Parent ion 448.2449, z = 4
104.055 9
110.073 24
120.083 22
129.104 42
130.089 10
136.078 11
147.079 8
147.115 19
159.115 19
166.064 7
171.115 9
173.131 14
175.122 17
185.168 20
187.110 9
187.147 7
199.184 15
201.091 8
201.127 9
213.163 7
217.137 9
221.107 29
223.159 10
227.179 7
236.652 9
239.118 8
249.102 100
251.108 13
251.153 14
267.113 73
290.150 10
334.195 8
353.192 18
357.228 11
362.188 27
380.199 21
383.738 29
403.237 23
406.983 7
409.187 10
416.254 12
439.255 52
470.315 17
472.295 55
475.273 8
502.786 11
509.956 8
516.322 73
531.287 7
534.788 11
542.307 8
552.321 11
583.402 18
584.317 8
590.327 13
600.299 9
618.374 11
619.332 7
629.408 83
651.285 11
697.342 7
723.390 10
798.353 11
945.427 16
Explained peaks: 175.122 is y1; 472.295 is y4; 236.652 is y4++; 534.788 is y9++; 584.317 is y10++; 531.287 is y14+++; 357.228 is y3-H2O; 502.786 is y9-CH4SO++; 552.321 is y10-CH4SO++; 171.115 is a2; 104.055 is imm M; 110.073 is imm H; 120.083 is imm F
Assignment: TPSSHIVSFSM(ox)KPVTR
Posterior probability: 0.90
Modifications: oxidation on M11 | Elemental formula: C78H128N22O24S | Monoisotopic mass: 1788.9193 Da | Precursor error: +17.4 ppm | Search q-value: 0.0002 | Organism: Brochothrix thermosphacta | Neutral mass: 1788.950 Da

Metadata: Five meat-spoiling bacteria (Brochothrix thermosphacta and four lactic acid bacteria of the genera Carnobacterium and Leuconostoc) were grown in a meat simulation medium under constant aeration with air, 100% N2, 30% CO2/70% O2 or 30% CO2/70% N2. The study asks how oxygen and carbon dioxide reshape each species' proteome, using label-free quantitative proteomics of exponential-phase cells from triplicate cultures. Sample details: material: bacterial cells; medium: meat simulation medium; time: exponential growth phase. The digestion used trypsin. MS2 spectra: HCD, acquired on Q Exactive HF-X.